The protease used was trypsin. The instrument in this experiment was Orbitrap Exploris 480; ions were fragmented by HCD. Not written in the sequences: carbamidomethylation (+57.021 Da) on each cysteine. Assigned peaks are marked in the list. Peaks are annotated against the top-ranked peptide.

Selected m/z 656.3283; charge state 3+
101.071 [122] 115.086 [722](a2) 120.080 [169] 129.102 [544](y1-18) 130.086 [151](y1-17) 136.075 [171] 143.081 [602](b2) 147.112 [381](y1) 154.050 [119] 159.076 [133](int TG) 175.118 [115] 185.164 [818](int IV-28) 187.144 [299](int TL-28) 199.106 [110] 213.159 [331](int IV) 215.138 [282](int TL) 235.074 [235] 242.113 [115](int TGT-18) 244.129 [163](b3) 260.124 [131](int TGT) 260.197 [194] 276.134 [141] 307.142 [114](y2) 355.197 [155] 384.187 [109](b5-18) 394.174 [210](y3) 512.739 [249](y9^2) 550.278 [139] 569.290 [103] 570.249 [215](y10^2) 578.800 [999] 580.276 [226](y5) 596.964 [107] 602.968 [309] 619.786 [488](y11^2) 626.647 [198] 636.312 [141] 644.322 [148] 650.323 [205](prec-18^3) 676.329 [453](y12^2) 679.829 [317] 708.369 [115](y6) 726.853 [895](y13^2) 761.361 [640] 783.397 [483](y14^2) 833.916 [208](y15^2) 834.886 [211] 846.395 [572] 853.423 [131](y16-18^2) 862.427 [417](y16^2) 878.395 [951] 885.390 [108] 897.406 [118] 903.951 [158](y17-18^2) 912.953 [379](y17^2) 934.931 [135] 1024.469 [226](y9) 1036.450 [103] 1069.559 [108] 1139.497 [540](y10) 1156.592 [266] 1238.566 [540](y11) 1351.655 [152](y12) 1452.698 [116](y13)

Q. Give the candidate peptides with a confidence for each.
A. AATGTLTIVDSNDKSVSCK
Probability: 99%

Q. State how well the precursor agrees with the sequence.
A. Error in ppm: -2.4 (calculated m/z 656.3299).

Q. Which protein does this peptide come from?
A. DUF4988 domain-containing protein (DWX27_08200, A0A412P9Z9, Bacteroides intestinalis), residues 65 to 83; the same sequence is also encoded elsewhere (other genes: 3).

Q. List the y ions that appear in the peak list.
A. y1, y2, y3, y5, y6, y9, y10, y11, y12, y13, y14, y15, y16 and y17.

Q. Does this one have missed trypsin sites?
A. 1 (after K14).